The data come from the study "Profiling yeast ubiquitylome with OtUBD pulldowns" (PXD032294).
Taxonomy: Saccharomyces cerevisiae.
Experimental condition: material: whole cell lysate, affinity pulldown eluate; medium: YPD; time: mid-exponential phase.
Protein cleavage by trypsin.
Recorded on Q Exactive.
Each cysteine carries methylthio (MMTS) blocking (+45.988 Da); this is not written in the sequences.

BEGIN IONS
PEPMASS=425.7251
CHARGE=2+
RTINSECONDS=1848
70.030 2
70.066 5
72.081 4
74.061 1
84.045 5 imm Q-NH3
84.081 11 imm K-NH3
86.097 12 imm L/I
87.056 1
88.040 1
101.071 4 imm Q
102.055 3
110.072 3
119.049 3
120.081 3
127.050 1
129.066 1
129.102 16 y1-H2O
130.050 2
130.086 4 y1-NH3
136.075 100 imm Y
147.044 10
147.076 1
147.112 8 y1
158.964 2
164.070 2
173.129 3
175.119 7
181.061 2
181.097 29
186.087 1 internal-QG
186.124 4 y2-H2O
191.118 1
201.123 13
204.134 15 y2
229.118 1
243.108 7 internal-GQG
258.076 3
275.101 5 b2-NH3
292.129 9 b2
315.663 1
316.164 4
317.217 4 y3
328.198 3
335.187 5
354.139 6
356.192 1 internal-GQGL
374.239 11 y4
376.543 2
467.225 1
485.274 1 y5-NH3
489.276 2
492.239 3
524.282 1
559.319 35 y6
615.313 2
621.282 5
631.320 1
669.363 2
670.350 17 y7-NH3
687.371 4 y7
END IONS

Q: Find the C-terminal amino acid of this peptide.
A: Lysine, i.e. K.

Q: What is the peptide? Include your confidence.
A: {"YQGQGLGK": "high, 99%"}

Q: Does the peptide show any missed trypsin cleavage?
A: Zero.

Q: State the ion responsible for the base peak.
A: m/z: 136.075 | Ion: imm Y | Description: the immonium ion of tyrosine

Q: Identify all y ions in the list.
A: y1, y2, y3, y4, y6 and y7.

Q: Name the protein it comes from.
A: Glucosamine 6-phosphate N-acetyltransferase (GNA1, P43577), residues 106 to 113.